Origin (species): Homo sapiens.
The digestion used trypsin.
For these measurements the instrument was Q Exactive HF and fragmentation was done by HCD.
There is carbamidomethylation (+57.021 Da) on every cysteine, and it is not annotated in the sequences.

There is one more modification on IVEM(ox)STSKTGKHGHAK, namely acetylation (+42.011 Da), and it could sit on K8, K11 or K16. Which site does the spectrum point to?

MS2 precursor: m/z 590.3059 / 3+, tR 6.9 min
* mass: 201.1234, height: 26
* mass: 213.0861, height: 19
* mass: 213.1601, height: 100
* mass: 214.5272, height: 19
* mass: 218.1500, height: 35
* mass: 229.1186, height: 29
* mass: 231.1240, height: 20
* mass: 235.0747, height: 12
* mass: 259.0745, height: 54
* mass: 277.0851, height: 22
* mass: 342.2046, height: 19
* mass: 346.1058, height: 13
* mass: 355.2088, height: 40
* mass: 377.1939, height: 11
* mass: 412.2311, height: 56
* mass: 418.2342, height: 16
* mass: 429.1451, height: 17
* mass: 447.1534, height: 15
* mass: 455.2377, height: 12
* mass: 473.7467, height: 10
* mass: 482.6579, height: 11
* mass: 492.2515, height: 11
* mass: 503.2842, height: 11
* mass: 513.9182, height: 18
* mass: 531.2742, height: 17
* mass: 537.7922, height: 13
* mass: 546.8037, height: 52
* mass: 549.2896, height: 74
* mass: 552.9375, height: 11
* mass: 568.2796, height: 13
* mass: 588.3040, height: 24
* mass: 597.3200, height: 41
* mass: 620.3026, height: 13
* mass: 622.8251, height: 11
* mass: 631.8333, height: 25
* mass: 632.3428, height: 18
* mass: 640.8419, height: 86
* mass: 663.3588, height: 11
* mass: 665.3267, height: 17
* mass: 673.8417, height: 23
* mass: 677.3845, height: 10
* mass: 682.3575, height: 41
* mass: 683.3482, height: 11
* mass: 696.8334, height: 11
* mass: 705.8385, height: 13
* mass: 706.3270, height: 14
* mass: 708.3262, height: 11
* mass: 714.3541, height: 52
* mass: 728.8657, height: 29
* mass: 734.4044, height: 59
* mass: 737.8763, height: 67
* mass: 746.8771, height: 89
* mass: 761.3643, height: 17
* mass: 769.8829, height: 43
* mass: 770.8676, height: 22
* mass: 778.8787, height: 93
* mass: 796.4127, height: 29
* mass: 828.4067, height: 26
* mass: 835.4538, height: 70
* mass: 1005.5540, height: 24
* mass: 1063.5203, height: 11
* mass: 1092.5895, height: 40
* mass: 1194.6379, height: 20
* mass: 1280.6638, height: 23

Modification site K8, peptide IVEM(ox)STSK(ac)TGKHGHAK. For y8++ at 418.2342, y7 at 734.4044 and y8 at 835.4538, K8 gives a match and placement on K11 gives none. Putting the modification on K8 matches y5 at 549.2896, y7 at 734.4044 and y8 at 835.4538; putting it on K16 does not.

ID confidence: 99%
Annotated peaks: y2-NH3 201.12 | b2 213.16 | y2 218.15 | int VE 229.12 | int M(ox)S 235.07 | int EM(ox)-H2O 259.07 | int EM(ox) 277.09 | b3 342.20 | y3 355.21 | y4 412.23 | y8++ 418.23 | y9++ 503.28 | y10-H2O++ 537.79 | y10++ 546.80 | y5 549.29 | y11++ 597.32 | y12-H2O++ 631.83 | y12++ 640.84 | y6 677.38 | y13-CH4SO++ 682.36 | y13-NH3++ 705.84 | y13++ 714.35 | y7 734.40 | y14-CH4SO++ 746.88 | y14-H2O++ 769.88 | y14++ 778.88 | y15-CH4SO++ 796.41 | y15++ 828.41 | y8 835.45 | y9 1005.55 | y10 1092.59 | y12 1280.66